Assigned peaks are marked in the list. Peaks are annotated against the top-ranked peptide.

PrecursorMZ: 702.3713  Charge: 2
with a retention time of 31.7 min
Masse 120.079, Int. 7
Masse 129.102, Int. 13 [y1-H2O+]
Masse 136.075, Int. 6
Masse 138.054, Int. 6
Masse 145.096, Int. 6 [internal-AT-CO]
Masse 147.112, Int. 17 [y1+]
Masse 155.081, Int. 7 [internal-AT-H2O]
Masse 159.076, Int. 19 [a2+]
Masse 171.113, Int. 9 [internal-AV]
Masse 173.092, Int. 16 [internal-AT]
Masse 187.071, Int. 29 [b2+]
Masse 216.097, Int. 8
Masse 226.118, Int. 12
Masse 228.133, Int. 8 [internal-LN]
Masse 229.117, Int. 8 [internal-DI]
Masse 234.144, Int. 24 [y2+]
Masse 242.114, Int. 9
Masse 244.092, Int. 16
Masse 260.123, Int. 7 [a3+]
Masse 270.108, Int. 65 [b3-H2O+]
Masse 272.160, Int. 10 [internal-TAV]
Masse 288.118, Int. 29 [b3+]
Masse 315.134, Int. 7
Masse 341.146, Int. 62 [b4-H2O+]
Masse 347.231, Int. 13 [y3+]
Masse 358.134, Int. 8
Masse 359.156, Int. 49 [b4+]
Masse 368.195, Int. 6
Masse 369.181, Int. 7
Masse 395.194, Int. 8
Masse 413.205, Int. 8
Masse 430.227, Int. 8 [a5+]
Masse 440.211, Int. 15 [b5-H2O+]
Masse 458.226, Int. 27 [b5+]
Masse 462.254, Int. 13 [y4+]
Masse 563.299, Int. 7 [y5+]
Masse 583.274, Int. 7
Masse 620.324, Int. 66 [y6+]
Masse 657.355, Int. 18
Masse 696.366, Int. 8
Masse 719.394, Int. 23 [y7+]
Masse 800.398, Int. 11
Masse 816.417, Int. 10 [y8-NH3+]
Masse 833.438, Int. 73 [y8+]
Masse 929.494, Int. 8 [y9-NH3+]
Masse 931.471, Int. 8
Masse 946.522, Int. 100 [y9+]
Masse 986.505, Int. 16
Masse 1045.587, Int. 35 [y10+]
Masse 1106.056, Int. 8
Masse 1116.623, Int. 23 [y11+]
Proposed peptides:
- DATAVLNVGTDISK, 0.99
Mods: none
Error: -1.7 ppm
Intensity explained: 81%
Bonds covered: 12 of 13
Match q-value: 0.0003
Neutral mass: 1402.728 Da
Stretches of unproven order: D1-A2

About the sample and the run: enzyme=trypsin. Spectra were acquired by HCD fragmentation; the instrument was Q Exactive HF.